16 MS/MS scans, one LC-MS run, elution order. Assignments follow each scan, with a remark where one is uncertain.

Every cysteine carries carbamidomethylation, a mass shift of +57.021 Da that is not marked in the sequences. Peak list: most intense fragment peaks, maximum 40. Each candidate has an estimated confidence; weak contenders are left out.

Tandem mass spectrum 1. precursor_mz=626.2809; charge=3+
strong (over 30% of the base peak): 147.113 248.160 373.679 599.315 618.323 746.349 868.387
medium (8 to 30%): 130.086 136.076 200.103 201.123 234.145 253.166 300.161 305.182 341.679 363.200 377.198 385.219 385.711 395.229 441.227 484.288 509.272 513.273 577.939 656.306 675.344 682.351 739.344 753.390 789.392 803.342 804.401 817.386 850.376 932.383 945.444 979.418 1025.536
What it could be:
#1 IRDVDM(+15.99)AQEMM(+31.99)NFTK (0.50)
#2 IRDVDM(+15.99)AQEM(+31.99)MNFTK (0.40)
Neutral mass: 1875.821 Da
Interpreted peaks, taking the likeliest candidate: 130.09 -> y1-NH3+, 147.11 -> y1+, 200.10 -> int AQ, 248.16 -> y2+, 253.17 -> b2-NH3+, 300.16 -> b5++, 373.68 -> b6++, 385.22 -> b3+, 395.23 -> y3+, 484.29 -> b4+, 509.27 -> y4+, 599.32 -> b5+, 682.35 -> b6-CH4SO+, 746.35 -> b6+, 753.39 -> b7-CH4SO+, 789.39 -> a7+, 803.34 -> y6+, 817.39 -> b7+, 932.38 -> y7+, 945.44 -> b8+

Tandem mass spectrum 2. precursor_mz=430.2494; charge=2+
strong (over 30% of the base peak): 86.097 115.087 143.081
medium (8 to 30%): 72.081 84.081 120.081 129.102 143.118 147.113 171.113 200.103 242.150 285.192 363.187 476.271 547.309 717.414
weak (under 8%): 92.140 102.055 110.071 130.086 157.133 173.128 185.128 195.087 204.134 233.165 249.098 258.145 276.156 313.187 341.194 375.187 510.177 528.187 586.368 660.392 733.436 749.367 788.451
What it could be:
#1 AAGLAISEK (0.99)
Mass error: +3.7 ppm; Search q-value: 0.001; Neutral mass: 858.484 Da; Order taken from the database: none
Interpreted peaks: 84.08 -> Imm-K-NH3, 86.10 -> Imm-L/I, 102.06 -> Imm-E, 115.09 -> a2+, 129.10 -> y1-H2O+, 130.09 -> y1-NH3+, 143.08 -> b2+, 143.12 -> int GL-CO, 147.11 -> y1+, 157.13 -> int LA-CO, 171.11 -> int GL, 185.13 -> int LA, 200.10 -> b3+, 242.15 -> int AGL, 258.15 -> y2-H2O+, 276.16 -> y2+, 285.19 -> a4+, 313.19 -> b4+, 363.19 -> y3+, 476.27 -> y4+, 547.31 -> y5+, 660.39 -> y6+, 717.41 -> y7+, 788.45 -> y8+

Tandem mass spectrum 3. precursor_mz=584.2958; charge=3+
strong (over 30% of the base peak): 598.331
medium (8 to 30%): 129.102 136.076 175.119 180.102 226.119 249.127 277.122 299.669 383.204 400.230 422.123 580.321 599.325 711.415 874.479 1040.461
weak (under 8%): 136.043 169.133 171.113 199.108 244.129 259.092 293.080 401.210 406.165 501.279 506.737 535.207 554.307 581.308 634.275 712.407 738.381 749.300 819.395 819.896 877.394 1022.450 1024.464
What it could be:
#1 LM(+31.99)EEVDKYIPTPQR (0.90)
Mass error: +2.8 ppm; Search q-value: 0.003; Neutral mass: 1749.866 Da; Order taken from the database: P12-Q13
Interpreted peaks: 136.08 -> Imm-Y, 171.11 -> int PT-CO, 175.12 -> y1+, 199.11 -> int PT, 226.12 -> int PQ, 244.13 -> int DK, 249.13 -> a2+, 259.09 -> int EE, 277.12 -> b2+, 293.08 -> int M(+31.99)E, 299.67 -> y5++, 383.20 -> y3-NH3+, 400.23 -> y3+, 406.17 -> b3+, 422.12 -> int M(+31.99)EE, 501.28 -> y4+, 535.21 -> b4+, 580.32 -> y5-H2O+, 581.31 -> y5-NH3+, 598.33 -> y5+, 634.28 -> b5+, 711.42 -> y6+, 749.30 -> b6+, 819.40 -> y13++, 819.90 -> y13++ 13C, 874.48 -> y7+, 877.39 -> b7+, 1022.45 -> b8-H2O+, 1040.46 -> b8+

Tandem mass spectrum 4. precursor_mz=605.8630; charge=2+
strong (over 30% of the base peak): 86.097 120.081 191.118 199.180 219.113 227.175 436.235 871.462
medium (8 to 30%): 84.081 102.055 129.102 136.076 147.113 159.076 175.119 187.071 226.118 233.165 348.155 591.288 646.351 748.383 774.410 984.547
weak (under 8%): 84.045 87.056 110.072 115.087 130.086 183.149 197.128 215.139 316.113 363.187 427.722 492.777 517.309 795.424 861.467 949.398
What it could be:
#1 LILPQQ(+0.98)QTIR (0.90)
Mass error: +2.7 ppm; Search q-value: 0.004; Neutral mass: 1209.711 Da; Order taken from the database: Q7-I9
Interpreted peaks: 84.05 -> Imm-Q-NH3, 86.10 -> Imm-L/I, 175.12 -> y1+, 197.13 -> int TI-H2O, 199.18 -> a2+, 215.14 -> int TI, 226.12 -> int PQ, 227.18 -> b2+, 427.72 -> y7-NH3++, 436.24 -> y7++, 492.78 -> y8++, 517.31 -> y4+, 646.35 -> y5+, 774.41 -> y6+, 871.46 -> y7+, 984.55 -> y8+

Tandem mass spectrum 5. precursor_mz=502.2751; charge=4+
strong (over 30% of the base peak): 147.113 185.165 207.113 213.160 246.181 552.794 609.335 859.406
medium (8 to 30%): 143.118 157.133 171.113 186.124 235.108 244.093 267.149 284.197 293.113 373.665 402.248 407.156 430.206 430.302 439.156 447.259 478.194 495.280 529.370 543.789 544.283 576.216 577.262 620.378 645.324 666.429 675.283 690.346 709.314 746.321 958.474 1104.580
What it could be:
#1 IVAYENVIN(+0.98)GEHHVALVK (0.90)
Mass error: +4.0 ppm; Neutral mass: 2005.071 Da; Order taken from the database: I1-V2, E5-N6, G10-E11, A15-L16
Interpreted peaks: 143.12 -> int VA-CO, 147.11 -> y1+, 171.11 -> int VA, 185.17 -> a2+, 207.11 -> int AY-CO, 213.16 -> b2+, 235.11 -> int AY, 244.09 -> int EN, 246.18 -> y2+, 284.20 -> b3+, 293.11 -> int YE, 402.25 -> y7++, 407.16 -> int YEN, 430.30 -> y4+, 439.16 -> int N(+0.98)GEH, 447.26 -> b4+, 478.19 -> int AYEN, 495.28 -> y9++, 529.37 -> y5+, 543.79 -> y10-H2O++, 544.28 -> y10-NH3++, 552.79 -> y10++, 609.34 -> y11++, 666.43 -> y6+, 690.35 -> b6+, 1104.58 -> y10+

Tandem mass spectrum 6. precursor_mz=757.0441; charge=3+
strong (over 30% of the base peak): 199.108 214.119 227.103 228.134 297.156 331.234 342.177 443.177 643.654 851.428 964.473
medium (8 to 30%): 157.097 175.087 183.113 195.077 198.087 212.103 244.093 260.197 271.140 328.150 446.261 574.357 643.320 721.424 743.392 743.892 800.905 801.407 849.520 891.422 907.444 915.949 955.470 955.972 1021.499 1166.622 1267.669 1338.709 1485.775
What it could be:
#1 AGVNPETDFATW(+15.99)DKFKDALK (0.75)
Neutral mass: 2268.110 Da
Interpreted peaks: 157.10 -> int GV, 199.11 -> int PE-CO, 212.10 -> int NP, 214.12 -> int VN, 227.10 -> int PE, 228.13 -> b3+, 260.20 -> y2+, 271.14 -> int GVN, 328.15 -> int PET, 331.23 -> y3+, 342.18 -> b4+, 443.18 -> int PETD, 446.26 -> y4+, 574.36 -> y5+, 721.42 -> y6+, 743.39 -> y12++, 743.89 -> y12++ 13C, 800.91 -> y13++, 801.41 -> y13++ 13C, 849.52 -> y7+, 851.43 -> y14++, 907.44 -> y15-NH3++, 915.95 -> y15++, 955.47 -> y16-H2O++, 955.97 -> y16-H2O++ 13C, 964.47 -> y16++, 1021.50 -> y17++, 1166.62 -> y9+, 1267.67 -> y10+, 1338.71 -> y11+, 1485.78 -> y12+

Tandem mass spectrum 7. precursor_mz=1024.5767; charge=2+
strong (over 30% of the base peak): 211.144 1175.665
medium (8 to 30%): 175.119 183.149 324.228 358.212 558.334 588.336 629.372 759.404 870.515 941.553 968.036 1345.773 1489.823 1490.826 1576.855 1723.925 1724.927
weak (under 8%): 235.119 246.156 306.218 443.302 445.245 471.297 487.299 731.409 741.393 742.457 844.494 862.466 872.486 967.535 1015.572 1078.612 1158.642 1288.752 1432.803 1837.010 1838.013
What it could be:
#1 LPIFSGSGLPHAQLAAQIAR selected as M+1 (0.99)
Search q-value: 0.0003; Neutral mass: 2047.139 Da (M+1 peak); Order taken from the database: Q17-I18
Interpreted peaks: 175.12 -> y1+, 183.15 -> a2+, 211.14 -> b2+, 235.12 -> int PH, 246.16 -> y2+, 306.22 -> b3-H2O+, 324.23 -> b3+, 358.21 -> int PIF, 443.30 -> a4+, 445.25 -> int PIFS, 471.30 -> b4+, 487.30 -> y4+, 558.33 -> b5+, 588.34 -> y11++, 629.37 -> y6+, 731.41 -> a8+, 741.39 -> b8-H2O+, 742.46 -> y7+, 759.40 -> b8+, 844.49 -> a9+, 862.47 -> y17++, 870.52 -> y8+, 872.49 -> b9+, 941.55 -> y9+, 967.54 -> y19++, 968.04 -> y19++ 13C, 1015.57 -> precursor-NH3++, 1078.61 -> y10+, 1158.64 -> y11-NH3+, 1175.67 -> y11+, 1288.75 -> y12+, 1345.77 -> y13+, 1432.80 -> y14+, 1489.82 -> b15+, 1490.83 -> b15+ 13C, 1576.86 -> y16+, 1723.93 -> y17+, 1724.93 -> y17+ 13C, 1837.01 -> y18+, 1838.01 -> y18+ 13C

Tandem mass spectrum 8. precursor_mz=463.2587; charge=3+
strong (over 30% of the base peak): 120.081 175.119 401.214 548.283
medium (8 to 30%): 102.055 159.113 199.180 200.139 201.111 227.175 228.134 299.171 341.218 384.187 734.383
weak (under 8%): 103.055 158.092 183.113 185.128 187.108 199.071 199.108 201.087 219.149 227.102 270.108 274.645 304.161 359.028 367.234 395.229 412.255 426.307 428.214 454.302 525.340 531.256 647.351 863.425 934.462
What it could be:
#1 ILNLAESVFPER (0.75)
Neutral mass: 1386.754 Da
Interpreted peaks: 102.06 -> Imm-E, 120.08 -> Imm-F, 158.09 -> y1-NH3+, 159.11 -> int SV-CO, 175.12 -> y1+, 185.13 -> int LA, 187.11 -> int SV, 199.11 -> int PE-CO, 199.18 -> a2+, 200.14 -> int LN-CO, 201.09 -> int AE, 201.11 -> y3++, 227.10 -> int PE, 227.18 -> b2+, 228.13 -> int LN, 274.65 -> y4++, 299.17 -> int NLA, 304.16 -> y2+, 341.22 -> b3+, 384.19 -> y3-NH3+, 401.21 -> y3+, 412.26 -> int LNLA, 426.31 -> a4+, 428.21 -> int NLAE, 454.30 -> b4+, 525.34 -> b5+, 531.26 -> y4-NH3+, 548.28 -> y4+, 647.35 -> y5+, 734.38 -> y6+, 863.43 -> y7+, 934.46 -> y8+

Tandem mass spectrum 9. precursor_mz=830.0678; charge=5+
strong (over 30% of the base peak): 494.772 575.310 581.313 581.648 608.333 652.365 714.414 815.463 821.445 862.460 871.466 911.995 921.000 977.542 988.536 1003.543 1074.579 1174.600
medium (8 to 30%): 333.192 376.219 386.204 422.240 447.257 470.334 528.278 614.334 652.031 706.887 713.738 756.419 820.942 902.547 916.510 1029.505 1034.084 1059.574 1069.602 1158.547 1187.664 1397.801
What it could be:
#1 RPVPKPGSEHVIDVETVIIAIGQTPNPLIASTTPGLATQK selected as M+1 (0.65)
#2 RPVPKPGSEHVIDVETVIIAIGQTPN(+0.98)PLIASTTPGLATQK (0.20)
Neutral mass: 4145.303 Da (M+1 peak)
Interpreted peaks, taking the likeliest candidate: 376.22 -> y3+, 422.24 -> int PNPL, 447.26 -> y4+, 581.31 -> b16+++, 581.65 -> b16+++ 13C, 614.33 -> b17+++, 652.03 -> b18+++, 652.37 -> b18+++ 13C, 706.89 -> b13++, 714.41 -> y7+, 756.42 -> b14++, 815.46 -> y8+, 820.94 -> b15++, 821.45 -> b15++ 13C, 862.46 -> b16-H2O++, 871.47 -> b16++, 912.00 -> b17-H2O++, 916.51 -> y9+, 921.00 -> b17++, 977.54 -> b18++, 1003.54 -> y10+, 1034.08 -> b19++, 1069.60 -> b20++, 1074.58 -> y11+, 1187.66 -> y12+, 1397.80 -> y14+

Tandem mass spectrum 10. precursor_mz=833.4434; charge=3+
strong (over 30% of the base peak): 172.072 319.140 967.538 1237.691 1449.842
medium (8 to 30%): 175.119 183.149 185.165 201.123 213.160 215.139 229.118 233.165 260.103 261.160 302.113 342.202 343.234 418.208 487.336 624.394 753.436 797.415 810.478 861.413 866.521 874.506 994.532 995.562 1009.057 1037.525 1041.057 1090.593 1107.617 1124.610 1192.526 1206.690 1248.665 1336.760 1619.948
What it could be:
#1 NGFVMGEGAAILVLEELEHALKR selected as M+2 (0.90)
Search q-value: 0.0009; Neutral mass: 2497.308 Da (M+2 peak); Order taken from the database: N1-G2, M5-I11, A20-K22
Interpreted peaks: 172.07 -> b2+, 175.12 -> y1+, 185.17 -> int LV-CO, 213.16 -> int LV, 302.11 -> b3-NH3+, 319.14 -> b3+, 342.20 -> int VLE, 418.21 -> b4+, 487.34 -> y4+, 624.39 -> y5+, 753.44 -> y6+, 866.52 -> y7+, 995.56 -> y8+, 1124.61 -> y9+, 1237.69 -> y10+, 1248.67 -> precursor++, 1336.76 -> y11+, 1449.84 -> y12+

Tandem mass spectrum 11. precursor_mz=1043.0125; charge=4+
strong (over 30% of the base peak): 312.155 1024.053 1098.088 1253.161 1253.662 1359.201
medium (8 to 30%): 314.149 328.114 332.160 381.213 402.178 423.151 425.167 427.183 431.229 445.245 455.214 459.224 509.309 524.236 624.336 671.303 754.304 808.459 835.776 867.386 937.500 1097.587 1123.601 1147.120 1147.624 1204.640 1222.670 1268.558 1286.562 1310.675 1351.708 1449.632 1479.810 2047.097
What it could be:
#1 YSGDPSFISFAGGYPDPDVFPVEELKEVSVEALDKYAK selected as M+3 (0.99)
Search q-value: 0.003; Neutral mass: 4168.021 Da (M+3 peak); Order taken from the database: Y1-D4, P5-F7, S9-G13, P21-L25, S29-V30, A32-L33, Y36-K38
Interpreted peaks: 312.16 -> int PDV, 314.15 -> int PSF-H2O, 328.11 -> int DPD, 332.16 -> int PSF, 381.21 -> y3+, 423.15 -> b4+, 425.17 -> int PDPD, 427.18 -> int DPDV, 445.25 -> int PSFI, 455.21 -> int PVEE, 459.22 -> int PDVF, 509.31 -> y4+, 524.24 -> int PDPDV, 624.34 -> y5+, 671.30 -> int PDPDVF, 754.30 -> b7+, 808.46 -> y7+, 835.78 -> y22+++, 867.39 -> b8+, 937.50 -> y8+, 1024.05 -> y18++, 1097.59 -> y19++, 1098.09 -> y19++ 13C, 1123.60 -> y10+, 1147.12 -> y20++, 1147.62 -> y20++ 13C, 1204.64 -> y21++, 1222.67 -> y11+, 1253.16 -> y22++, 1253.66 -> y22++ 13C, 1268.56 -> b13-H2O+, 1286.56 -> b13+, 1310.68 -> y23++, 1351.71 -> y12+, 1359.20 -> y24++, 1449.63 -> b14+, 1479.81 -> y13+, 2047.10 -> y18+

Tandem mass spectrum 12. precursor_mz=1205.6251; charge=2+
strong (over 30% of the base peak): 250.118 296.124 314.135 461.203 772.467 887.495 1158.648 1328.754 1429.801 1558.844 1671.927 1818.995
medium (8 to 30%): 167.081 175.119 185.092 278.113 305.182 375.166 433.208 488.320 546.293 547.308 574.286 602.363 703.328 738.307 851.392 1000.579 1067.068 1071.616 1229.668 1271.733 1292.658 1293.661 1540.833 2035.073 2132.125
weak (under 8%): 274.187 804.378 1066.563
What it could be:
#1 DYPSEFIQ(+0.98)TGISAIDGLNTLVR (0.90)
Mass error: +12.1 ppm; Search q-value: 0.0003; Neutral mass: 2409.236 Da; Order taken from the database: D1-Y2, S4-E5, G16-L17, T19-L20
Interpreted peaks: 167.08 -> int PS-H2O, 175.12 -> y1+, 185.09 -> int PS, 274.19 -> y2+, 296.12 -> int PSE-H2O, 314.14 -> int PSE, 461.20 -> int PSEF, 488.32 -> y4+, 574.29 -> int PSEFI, 602.36 -> y5+, 703.33 -> int PSEFIQ(+0.98), 772.47 -> y7+, 887.50 -> y8+, 1000.58 -> y9+, 1066.56 -> y20++, 1067.07 -> y20++ 13C, 1071.62 -> y10+, 1158.65 -> y11+, 1271.73 -> y12+, 1328.75 -> y13+, 1429.80 -> y14+, 1540.83 -> y15-H2O+, 1558.84 -> y15+, 1671.93 -> y16+, 1819.00 -> y17+, 2035.07 -> y19+, 2132.13 -> y20+

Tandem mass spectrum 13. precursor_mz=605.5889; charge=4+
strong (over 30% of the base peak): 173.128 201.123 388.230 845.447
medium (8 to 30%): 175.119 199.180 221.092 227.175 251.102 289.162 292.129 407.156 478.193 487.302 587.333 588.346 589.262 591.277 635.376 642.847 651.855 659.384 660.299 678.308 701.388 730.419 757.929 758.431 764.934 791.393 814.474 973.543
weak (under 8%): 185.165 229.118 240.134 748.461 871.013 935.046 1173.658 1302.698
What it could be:
#1 SIADYGAIIIVESLKDAATVVNR selected as M+1 (0.99)
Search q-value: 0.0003; Neutral mass: 2418.326 Da (M+1 peak); Order taken from the database: S1-I2, A3-Y5, G6-A7, S13-L14
Interpreted peaks: 173.13 -> a2+, 175.12 -> y1+, 199.18 -> int II-CO, 201.12 -> b2+, 221.09 -> int YG, 227.18 -> int II, 229.12 -> int VE, 289.16 -> y2+, 292.13 -> int YGA, 388.23 -> y3+, 407.16 -> int ADYG, 487.30 -> y4+, 587.33 -> y11++, 588.35 -> y5+, 589.26 -> b6-H2O+, 642.85 -> y12-H2O++, 651.86 -> y12++, 659.38 -> y6+, 660.30 -> b7-H2O+, 678.31 -> b7+, 701.39 -> y13++, 730.42 -> y7+, 757.93 -> y14++, 758.43 -> y14++ 13C, 791.39 -> b8+, 814.47 -> y15++, 845.45 -> y8+, 871.01 -> y16++, 935.05 -> y18++, 973.54 -> y9+, 1173.66 -> y11+, 1302.70 -> y12+

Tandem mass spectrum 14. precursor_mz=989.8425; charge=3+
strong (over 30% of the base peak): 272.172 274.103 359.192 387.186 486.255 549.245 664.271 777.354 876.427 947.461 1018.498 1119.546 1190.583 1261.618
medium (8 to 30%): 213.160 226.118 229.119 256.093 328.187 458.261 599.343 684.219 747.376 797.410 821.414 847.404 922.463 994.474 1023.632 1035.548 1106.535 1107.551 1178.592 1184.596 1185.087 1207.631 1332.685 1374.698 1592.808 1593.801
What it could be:
#1 ASDIVIPGVHNVENFLAATAAVIDCVDR selected as M+1 (0.65)
#2 ASDIVIPGVHN(+0.98)VENFLAATAAVIDCVDR (0.30)
Neutral mass: 2966.506 Da (M+1 peak)
Interpreted peaks, taking the likeliest candidate: 213.16 -> int IV, 229.12 -> int DI, 256.09 -> b3-H2O+, 274.10 -> b3+, 328.19 -> int DIV, 359.19 -> a4+, 387.19 -> b4+, 458.26 -> a5+, 486.26 -> b5+, 549.25 -> y4+, 599.34 -> b6+, 664.27 -> y5+, 777.35 -> y6+, 876.43 -> y7+, 947.46 -> y8+, 1018.50 -> y9+, 1107.55 -> y20++, 1119.55 -> y10+, 1184.60 -> y22++, 1185.09 -> y22++ 13C, 1190.58 -> y11+, 1261.62 -> y12+, 1374.70 -> y13+, 1592.81 -> b15+, 1593.80 -> b15+ 13C

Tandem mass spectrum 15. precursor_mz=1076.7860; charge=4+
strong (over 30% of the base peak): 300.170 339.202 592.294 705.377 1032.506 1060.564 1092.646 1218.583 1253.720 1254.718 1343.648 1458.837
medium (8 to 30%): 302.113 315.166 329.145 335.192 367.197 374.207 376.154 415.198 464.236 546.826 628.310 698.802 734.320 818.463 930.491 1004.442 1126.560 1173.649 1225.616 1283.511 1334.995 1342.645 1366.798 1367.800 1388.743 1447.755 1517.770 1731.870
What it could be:
#1 IWDNVM(+15.99)EVDGAYSYDKTVQIVKDVESQINQILQETSK selected as M+2 (0.75)
#2 IWDNVM(+15.99)EVDGAYSYDKTVQ(+0.98)IVKDVESQINQILQETSK selected as M+1 (0.10)
#3 IWDN(+0.98)VM(+15.99)EVDGAYSYDKTVQIVKDVESQINQILQETSK selected as M+1 (0.05)
Neutral mass: 4303.115 Da (M+2 peak)
Interpreted peaks, taking the likeliest candidate: 300.17 -> b2+, 302.11 -> int WD, 329.15 -> int DNV, 335.19 -> y3+, 376.15 -> int VM(+15.99)E, 415.20 -> b3+, 464.24 -> y4+, 592.29 -> y5+, 628.31 -> b5+, 705.38 -> y6+, 818.46 -> y7+, 930.49 -> y16++, 1060.56 -> y9+, 1173.65 -> y10+, 1225.62 -> y32+++, 1335.00 -> y35+++, 1343.65 -> b23++, 1388.74 -> y12+, 1517.77 -> y13+, 1731.87 -> y15+

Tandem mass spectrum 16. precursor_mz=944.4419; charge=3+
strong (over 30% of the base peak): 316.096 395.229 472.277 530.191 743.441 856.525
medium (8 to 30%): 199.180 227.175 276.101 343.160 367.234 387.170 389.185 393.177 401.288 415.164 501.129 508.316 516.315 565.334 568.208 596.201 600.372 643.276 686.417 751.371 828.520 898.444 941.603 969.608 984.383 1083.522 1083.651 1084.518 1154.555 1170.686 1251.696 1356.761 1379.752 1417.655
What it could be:
#1 QGMVDILENDGEIDFANAFENSFVR selected as M+1 (0.60)
Neutral mass: 2830.304 Da (M+1 peak)
Interpreted peaks: 751.37 -> y6+, 898.44 -> y7+, 1083.52 -> y9+, 1084.52 -> y9+ 13C, 1154.56 -> y10+

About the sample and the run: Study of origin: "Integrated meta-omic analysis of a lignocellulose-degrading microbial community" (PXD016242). Experimental condition: organism: SEM1b microbial consortium (Ruminiclostridium thermocellum, Coprothermobacter proteolyticus, Methanothermobacter thermautotrophicus and others); material: cells from culture; medium: spruce cellulose medium; time: 23 h. Cleavage enzyme: trypsin. Run on Q Exactive, fragmented with HCD.